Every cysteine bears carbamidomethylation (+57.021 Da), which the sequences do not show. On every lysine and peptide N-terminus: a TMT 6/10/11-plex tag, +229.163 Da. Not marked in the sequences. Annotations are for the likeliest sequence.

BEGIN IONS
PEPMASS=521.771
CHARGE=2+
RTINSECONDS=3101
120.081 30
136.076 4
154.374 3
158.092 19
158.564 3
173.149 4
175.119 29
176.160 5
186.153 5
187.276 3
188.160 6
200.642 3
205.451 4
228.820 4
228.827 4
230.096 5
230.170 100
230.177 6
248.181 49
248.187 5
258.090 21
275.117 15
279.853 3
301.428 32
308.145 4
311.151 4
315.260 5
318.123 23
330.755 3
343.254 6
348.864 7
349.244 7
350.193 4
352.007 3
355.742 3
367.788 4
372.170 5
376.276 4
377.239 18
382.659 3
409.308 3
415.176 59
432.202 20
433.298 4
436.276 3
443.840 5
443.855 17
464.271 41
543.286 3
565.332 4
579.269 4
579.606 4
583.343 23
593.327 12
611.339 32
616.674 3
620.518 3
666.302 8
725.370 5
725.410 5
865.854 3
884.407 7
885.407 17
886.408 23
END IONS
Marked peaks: 175.119 y1 +R, 579.269 y5, 666.302 y6 +S, 377.239 b1 +F, 464.271 b2 +S, 158.092 y1-NH3, 349.244 a1, 436.276 a2, 120.081 imm F, 230.170 tag ion
Shortlist:
- FSSESTR: 85%
Modified residues: only the fixed ones | Theoretical neutral mass: 1041.5294 Da | Matched intensity: 33% | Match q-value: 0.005 | Source protein: Arf-GAP with SH3 domain, ANK repeat and PH domain-containing protein 3 (Asap3, Q5U464) | Location: 849-855 | Organism: Mus musculus | Residues the ladder does not order: S3-T6

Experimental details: Species: Mus musculus. The sample: run type: fraction series; material: hippocampus; time: 12 months of age; extract: RIPA-insoluble fraction (8 M urea, 2% SDS); tmt mix: wild type and N40K transgenic; fraction: 25. Proteins were proteolysed with trypsin. Precursors were fragmented using HCD; instrument: Q Exactive HF.